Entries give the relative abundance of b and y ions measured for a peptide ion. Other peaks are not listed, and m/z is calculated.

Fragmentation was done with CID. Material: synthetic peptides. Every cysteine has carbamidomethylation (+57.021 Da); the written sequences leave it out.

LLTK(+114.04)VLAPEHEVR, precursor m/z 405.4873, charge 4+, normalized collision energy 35
    (175.119, 200) y1
    (227.175, 1801) b2
    (256.133, 600) y6^3+
    (270.648, 200) y4^2+
    (274.187, 200) y2
    (279.812, 500) y7^3+
    (285.684, 900) b4^2+
    (328.223, 600) b3
    (335.169, 2300) y5^2+
    (350.529, 800) y9^3+
    (383.696, 9502) y6^2+
    (391.760, 3501) b6^2+
    (419.214, 10000) y7^2+
    (427.279, 1300) b7^2+
    (431.242, 800) y10^3+
    (464.925, 9800) y11^3+
    (475.805, 7700) b8^2+
    (502.619, 1801) y12^3+
    (525.291, 2500) y9^2+
    (540.289, 300) y4
    (570.361, 400) b4
    (669.331, 800) y5

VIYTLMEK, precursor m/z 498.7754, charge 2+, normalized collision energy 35
    (213.160, 2100) b2
    (376.223, 300) b3
    (392.699, 200) y6^2+
    (407.196, 200) y3
    (477.271, 200) b4
    (520.280, 200) y4
    (590.355, 100) b5
    (621.328, 800) y5
    (784.391, 10000) y6
    (897.475, 200) y7

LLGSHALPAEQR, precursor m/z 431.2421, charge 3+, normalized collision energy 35
    (227.175, 1100) b2
    (300.659, 3401) y5^2+
    (303.178, 300) y2
    (346.708, 1200) b7^2+
    (395.235, 300) b8^2+
    (461.249, 200) y8^2+
    (503.257, 300) y4
    (504.765, 100) y9^2+
    (533.275, 10000) y10^2+
    (579.325, 400) b6
    (589.817, 1200) y11^2+
    (600.310, 2300) y5
    (692.409, 1300) b7
    (713.394, 100) y6